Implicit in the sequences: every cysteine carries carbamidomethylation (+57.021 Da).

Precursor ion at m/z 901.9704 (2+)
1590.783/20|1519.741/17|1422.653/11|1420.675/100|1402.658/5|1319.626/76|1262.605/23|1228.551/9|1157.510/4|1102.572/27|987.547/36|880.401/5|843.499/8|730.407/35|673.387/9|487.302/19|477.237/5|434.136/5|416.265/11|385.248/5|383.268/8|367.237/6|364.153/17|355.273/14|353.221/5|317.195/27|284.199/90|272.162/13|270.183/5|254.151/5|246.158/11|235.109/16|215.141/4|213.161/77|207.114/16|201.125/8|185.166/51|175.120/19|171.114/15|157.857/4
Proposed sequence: LVAVTGCDSGLGWAVAAR 0.99
Modifications: only the fixed ones | Intensity explained: 86% | Bonds covered: 14 of 17 | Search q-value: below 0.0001 | Protein: Short-chain dehydrogenase/reductase (BmSDR1, D4Q9I1) | Protein positions: 6-23 | Neutral mass: 1801.926 Da
Peak labels:
171.114 → int(VA)
175.120 → y1
185.166 → a2
201.125 → int(VT)
213.161 → b2
246.158 → y2
254.151 → int(AVT-H2O)
270.183 → int(VAV)
272.162 → int(AVT)
284.199 → b3
317.195 → y3
355.273 → a4
383.268 → b4
416.265 → y4
434.136 → int(TGCD)
487.302 → y5
673.387 → y6
730.407 → y7
987.547 → y10
1102.572 → y11
1262.605 → y12
1319.626 → y13
1402.658 → y14-H2O
1420.675 → y14
1519.741 → y15
1590.783 → y16

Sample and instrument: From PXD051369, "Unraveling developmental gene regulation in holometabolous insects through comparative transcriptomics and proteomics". Organism of origin: Bombyx mori. Digestion: trypsin. Spectra from Orbitrap Exploris 480, fragmentation method HCD.